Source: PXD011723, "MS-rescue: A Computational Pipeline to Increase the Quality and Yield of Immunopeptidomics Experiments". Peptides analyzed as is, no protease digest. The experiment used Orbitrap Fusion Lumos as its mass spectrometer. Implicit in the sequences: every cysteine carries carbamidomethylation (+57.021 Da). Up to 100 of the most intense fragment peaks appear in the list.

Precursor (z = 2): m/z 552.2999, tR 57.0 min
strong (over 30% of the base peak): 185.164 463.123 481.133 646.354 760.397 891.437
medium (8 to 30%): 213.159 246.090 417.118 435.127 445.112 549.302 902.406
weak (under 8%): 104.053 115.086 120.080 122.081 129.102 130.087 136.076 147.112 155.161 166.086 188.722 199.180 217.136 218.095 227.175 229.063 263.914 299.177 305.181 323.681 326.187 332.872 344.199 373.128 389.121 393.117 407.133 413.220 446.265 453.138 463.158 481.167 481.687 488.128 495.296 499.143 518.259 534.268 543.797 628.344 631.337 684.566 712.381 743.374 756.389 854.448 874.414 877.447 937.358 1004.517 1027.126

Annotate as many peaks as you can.
646.354 [y6+]; 891.437 [y8+]; 185.164 [a2+]; 760.397 [y7+]; 213.159 [b2+]; 549.302 [y5+]; 246.090 [internal-MN]; 323.681 [y6++]; 1004.517 [y9+]; 129.102 [y1-H2O+]; 104.053 [imm M]; 628.344 [y6-H2O+]; 874.414 [y8-NH3+]; 120.080 [imm F]; 743.374 [y7-NH3+]; 344.199 [b3+]; 218.095 [internal-MN-CO]; 326.187 [b3-H2O+]; 305.181 [y3+]; 147.112 [y1+]; 130.087 [y1-NH3+]

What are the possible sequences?
VIMNPPFGTK
Certainty: 99%

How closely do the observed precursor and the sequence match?
m/z calculated: 552.2995. Resulting error: +0.7 ppm.